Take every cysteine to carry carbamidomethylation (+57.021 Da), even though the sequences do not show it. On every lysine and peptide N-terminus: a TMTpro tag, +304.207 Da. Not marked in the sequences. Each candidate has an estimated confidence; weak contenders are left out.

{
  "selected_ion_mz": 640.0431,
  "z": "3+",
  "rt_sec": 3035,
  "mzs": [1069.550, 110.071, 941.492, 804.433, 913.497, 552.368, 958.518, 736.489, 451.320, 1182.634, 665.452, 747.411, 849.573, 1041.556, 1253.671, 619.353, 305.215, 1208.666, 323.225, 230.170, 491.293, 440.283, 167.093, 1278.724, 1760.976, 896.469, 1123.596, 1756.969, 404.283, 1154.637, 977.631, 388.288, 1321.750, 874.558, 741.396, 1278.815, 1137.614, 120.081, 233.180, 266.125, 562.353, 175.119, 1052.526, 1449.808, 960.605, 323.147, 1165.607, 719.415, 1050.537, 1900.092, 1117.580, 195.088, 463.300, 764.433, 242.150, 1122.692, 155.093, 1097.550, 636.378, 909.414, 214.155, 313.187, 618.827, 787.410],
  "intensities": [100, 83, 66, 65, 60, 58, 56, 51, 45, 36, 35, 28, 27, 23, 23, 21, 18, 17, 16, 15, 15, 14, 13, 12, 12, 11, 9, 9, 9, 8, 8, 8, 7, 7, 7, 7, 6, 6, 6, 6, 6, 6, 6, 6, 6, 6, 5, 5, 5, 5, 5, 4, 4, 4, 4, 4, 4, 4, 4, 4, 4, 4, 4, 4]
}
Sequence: WQQGHQLAITK
Probability correct: 0.99
Mods: only the fixed ones
Chemical formula: C75[13C]14H142N20[15N]4O22
Calculated mass: 1917.1082 Da
Precursor mass error: -0.4 ppm
Intensity explained: 74%
Bonds covered: 10 of 10
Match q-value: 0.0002
From protein: Mitochondrial ribonuclease P catalytic subunit (Prorp, B5DF07)
Taxon: Rattus norvegicus
Residues whose order the peaks leave open: none
Peak labels: 1069.550 b6; 110.071 H immonium; 941.492 b5; 804.433 b4; 913.497 a5; 552.368 y2; 736.489 y4; 451.320 y1; 1182.634 b7; 665.452 y3; 747.411 b3; 849.573 y5; 1041.556 a6; 1253.671 b8; 619.353 b2; 305.215 tag ion; 491.293 b1; 167.093 int(GH-CO); 1154.637 a7; 977.631 y6; 266.125 int(HQ); 1052.526 b6-NH3; 960.605 y6-NH3; 323.147 int(QGH); 1165.607 b7-NH3; 719.415 a3; 195.088 int(GH); 463.300 a1; 242.150 int(QL); 214.155 int(QL-CO); 313.187 int(QLA); 618.827 b8-NH3 2+; 787.410 b4-NH3

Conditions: Organism(s): Rattus norvegicus. The sample: material: hippocampus; time: young adult (8 weeks old at start); tmt mix: ethanol gavage and water gavage rats; fraction: 14. The peptides result from digestion with trypsin. The instrument used was Q Exactive HF.